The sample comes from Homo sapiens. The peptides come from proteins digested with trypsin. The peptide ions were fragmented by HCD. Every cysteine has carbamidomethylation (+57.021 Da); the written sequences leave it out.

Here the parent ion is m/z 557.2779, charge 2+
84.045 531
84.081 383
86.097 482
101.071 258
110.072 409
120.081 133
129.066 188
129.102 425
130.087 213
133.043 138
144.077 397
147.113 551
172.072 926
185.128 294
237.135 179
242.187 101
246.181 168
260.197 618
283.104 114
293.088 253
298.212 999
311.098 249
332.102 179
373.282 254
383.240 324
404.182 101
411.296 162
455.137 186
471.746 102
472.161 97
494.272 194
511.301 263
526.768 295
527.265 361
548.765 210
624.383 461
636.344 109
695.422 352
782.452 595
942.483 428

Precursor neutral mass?
Evaluating 2 × (m/z − 1.00728) gives 1112.541 Da.

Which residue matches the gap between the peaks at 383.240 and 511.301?
Peak-to-peak difference 128.061; matches glutamine (Q), residue mass 128.059.

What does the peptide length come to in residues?
A total of 9 residues.

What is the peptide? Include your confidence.
[+43.0058]-QCSALQHVK
P(correct): 99%

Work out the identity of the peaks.
ion	m/z
b1	172.072
y7	782.452
y1	147.113
imm(Q-NH3)	84.045
imm(L/I)	86.097
y5	624.383
y8	942.483
y1-H2O	129.102
imm(H)	110.072
a1	144.077
imm(K-NH3)	84.081
y6	695.422
y3	383.240
internal AL	185.128
y4	511.301
imm(Q)	101.071
y1-NH3	130.087
parent-NH3²⁺	548.765
y4-NH3	494.272
internal HV	237.135
b2	332.102
y2	246.181
imm(C(cam))	133.043
y8²⁺	471.746
b4-H2O	472.161

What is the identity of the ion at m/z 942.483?
Peak m/z 942.483 -> y8: the last 8 residues (CSALQHVK), charge 1+.

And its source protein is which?
MORC family CW-type zinc finger protein 3 (MORC3, Q14149), residues 786 to 794.

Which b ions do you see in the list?
b1 and b2.